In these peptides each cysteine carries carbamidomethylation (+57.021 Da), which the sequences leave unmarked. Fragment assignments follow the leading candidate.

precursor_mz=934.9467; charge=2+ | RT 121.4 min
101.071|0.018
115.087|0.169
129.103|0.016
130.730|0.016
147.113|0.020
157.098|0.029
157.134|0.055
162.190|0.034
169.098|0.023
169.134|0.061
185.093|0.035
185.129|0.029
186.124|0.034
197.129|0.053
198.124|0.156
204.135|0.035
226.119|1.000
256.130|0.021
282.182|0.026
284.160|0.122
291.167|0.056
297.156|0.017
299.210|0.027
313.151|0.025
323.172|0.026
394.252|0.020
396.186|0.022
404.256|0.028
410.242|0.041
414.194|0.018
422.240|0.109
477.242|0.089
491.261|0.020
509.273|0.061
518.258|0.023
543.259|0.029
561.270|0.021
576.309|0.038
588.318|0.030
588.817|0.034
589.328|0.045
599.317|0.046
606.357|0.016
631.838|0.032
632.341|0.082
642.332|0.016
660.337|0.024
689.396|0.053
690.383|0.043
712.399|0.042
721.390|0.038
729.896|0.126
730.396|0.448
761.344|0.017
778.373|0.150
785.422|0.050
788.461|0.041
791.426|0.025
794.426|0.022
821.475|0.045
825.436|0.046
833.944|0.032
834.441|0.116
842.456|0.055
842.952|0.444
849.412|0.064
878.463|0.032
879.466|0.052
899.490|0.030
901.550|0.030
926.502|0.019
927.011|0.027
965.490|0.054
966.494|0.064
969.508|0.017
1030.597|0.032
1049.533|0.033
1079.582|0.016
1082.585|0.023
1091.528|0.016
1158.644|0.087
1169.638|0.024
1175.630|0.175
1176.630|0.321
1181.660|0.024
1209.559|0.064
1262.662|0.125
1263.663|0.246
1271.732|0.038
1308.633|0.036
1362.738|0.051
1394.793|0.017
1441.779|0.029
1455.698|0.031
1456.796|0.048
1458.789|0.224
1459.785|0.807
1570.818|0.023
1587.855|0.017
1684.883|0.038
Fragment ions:
* 147.113 = y1 +K
* 518.258 = y4 +NQE
* 778.373 = y6 +PY
* 849.412 = y7 +A
* 1049.533 = y9 +SL
* 1209.559 = y10 +C
* 1308.633 = y11 +V
* 1455.698 = y12 +F
* 185.093 = b2 +SP
* 256.130 = b3 +A
* 313.151 = b4 +G
* 414.194 = b5 +T
* 561.270 = b6 +F
* 660.337 = b7 +V
* 1091.528 = b11
* 129.103 = y1-H2O
* 761.344 = y6-NH3
* 396.186 = b5-H2O
* 543.259 = b6-H2O
* 642.332 = b7-H2O
* 157.098 = a2
* 632.341 = a7
* 101.071 = immonium Q
Proposed peptides:
1) SPAGTFVCSLAPYNQEK, probability 0.90
Modified residues: only the fixed ones; Monoisotopic mass: 1867.8774 Da; Precursor mass error: +0.7 ppm; Protein: Tyrosine-protein phosphatase non-receptor type 9 (PTPN9, A0A8V0ZCL5); Organism: Gallus gallus
Likely interfering peptide: ALPQPVSPLSSTTGQLSGK (2+), giving b2 185.129, y2 204.135, b3 282.182, y3 291.167, b4 410.242, y6 589.328, y7 690.383, y8 791.426, y9 878.463, y10 965.490, y12 1175.630, y13 1262.662, y15 1458.789

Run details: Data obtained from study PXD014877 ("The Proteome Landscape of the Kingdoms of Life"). Conditions of this sample: organism: Gallus gallus; fraction: high-pH fraction 7. Proteins were cut into peptides with trypsin. These are HCD spectra acquired on Q Exactive.